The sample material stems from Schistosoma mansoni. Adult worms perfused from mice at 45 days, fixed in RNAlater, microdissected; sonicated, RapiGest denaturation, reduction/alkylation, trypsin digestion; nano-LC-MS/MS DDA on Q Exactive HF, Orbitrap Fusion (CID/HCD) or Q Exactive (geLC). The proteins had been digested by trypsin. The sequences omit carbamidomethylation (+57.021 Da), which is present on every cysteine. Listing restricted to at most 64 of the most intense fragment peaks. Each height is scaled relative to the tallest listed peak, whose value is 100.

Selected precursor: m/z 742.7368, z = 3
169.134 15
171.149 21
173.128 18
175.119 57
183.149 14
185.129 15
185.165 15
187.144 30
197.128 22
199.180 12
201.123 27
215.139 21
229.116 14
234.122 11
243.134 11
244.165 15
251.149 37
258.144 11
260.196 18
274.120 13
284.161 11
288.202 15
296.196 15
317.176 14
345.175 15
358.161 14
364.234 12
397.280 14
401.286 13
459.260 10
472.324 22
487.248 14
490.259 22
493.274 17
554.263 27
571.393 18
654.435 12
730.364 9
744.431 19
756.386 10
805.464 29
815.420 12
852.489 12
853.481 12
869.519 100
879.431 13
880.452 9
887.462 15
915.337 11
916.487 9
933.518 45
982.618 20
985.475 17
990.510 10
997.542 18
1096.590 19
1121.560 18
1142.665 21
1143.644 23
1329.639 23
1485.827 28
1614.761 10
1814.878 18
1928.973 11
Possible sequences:
  QYKPVVYSNTIQSM[Oxidation]VAILR [90%]
Elemental formula: C100H164N26O29S
Explained intensity: 28%
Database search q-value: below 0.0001
Precursor neutral mass: 2225.189 Da
Residues the ladder does not order: Q1-V6, Y7-I11, S13-M14
Peaks accounted for:
y1: 175.12
b2-18: 274.12
y2: 288.20
y3: 401.29
y4: 472.32
y5: 571.39
y13^2: 756.39
y7: 805.46
y8-64: 869.52
y8-17: 916.49
y8: 933.52